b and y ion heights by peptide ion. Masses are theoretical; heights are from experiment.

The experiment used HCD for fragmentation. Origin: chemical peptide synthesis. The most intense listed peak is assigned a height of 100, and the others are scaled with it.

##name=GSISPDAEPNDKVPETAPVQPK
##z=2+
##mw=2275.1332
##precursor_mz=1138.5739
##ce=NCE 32
m/z  Int. (%)  Ion
147.1128  6  y1
244.1656  61  y2
258.1448  6  b3
345.1768  15  b4
372.2242  10  y3
442.2296  1  b5
471.2926  2  y4
568.3453  51  y5
628.2937  4  b7
639.3824  11  y6
757.3363  14  b8
760.4094  12  y14²⁺
824.9307  2  y15²⁺
854.9048  1  b17²⁺
860.4492  8  y16²⁺
869.4727  1  y8
966.5255  100  y9
1010.0051  10  y19²⁺
1065.5939  11  y10
1083.4589  3  b11
1193.6888  11  y11
1211.5538  3  b12
1308.7158  3  y12
1310.6223  22  b13
1422.7587  2  y13
1519.8115  39  y14
1648.8541  3  y15
1708.8025  6  b17
1719.8912  2  y16
1904.9236  2  b19
1931.9709  4  y18

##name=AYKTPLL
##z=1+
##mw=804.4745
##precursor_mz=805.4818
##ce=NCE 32
m/z  Int. (%)  Ion
235.1077  7  b2
245.1860  10  y2
342.2387  53  y3
363.2027  24  b3
443.2864  25  y4
464.2504  100  b4
561.3031  3  b5
571.3813  8  y5
674.3872  3  b6

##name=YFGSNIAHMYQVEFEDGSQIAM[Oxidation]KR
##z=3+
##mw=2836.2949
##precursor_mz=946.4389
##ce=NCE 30
m/z  Int. (%)  Ion
175.1190  40  y1
311.1390  37  b2
368.1605  13  b3
425.2342  17  y7²⁺
450.2493  10  y3
453.7449  40  y8²⁺
521.2864  59  y4
575.7797  18  y10²⁺
634.3705  16  y5
649.3139  33  y11²⁺
656.7926  15  b11²⁺
682.3195  14  b6
762.4291  18  y6
763.3694  9  y13²⁺
906.4825  60  y8
974.4506  18  y16²⁺
1021.5095  100  y9
1042.9801  32  y17²⁺
1078.4987  36  y18²⁺
1150.5521  54  y10
1184.5193  16  b10
1264.0889  41  y22²⁺
1297.6205  54  y11
1312.5779  15  b11
1411.6464  20  b12
1426.6631  17  y12
1540.6890  16  b13

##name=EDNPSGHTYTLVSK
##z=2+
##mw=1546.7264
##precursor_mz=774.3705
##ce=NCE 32
m/z  Int. (%)  Ion
147.1128  27  y1
234.1448  100  y2
245.0768  18  b2
333.2133  33  y3
359.1198  14  b3
446.2973  10  y4
474.7611  5  y8²⁺
503.2718  3  y9²⁺
546.7878  8  y10²⁺
547.3450  7  y5
595.3142  71  y11²⁺
600.2260  2  b6
652.3357  37  y12²⁺
709.8492  7  y13²⁺
710.4083  11  y6
737.2849  10  b7
811.4560  21  y7
838.3326  9  b8
948.5149  12  y8
1001.3959  4  b9
1005.5364  21  y9
1092.5684  13  y10
1102.4436  10  b10
1189.6212  26  y11
1215.5277  18  b11
1314.5961  18  b12
1401.6281  3  b13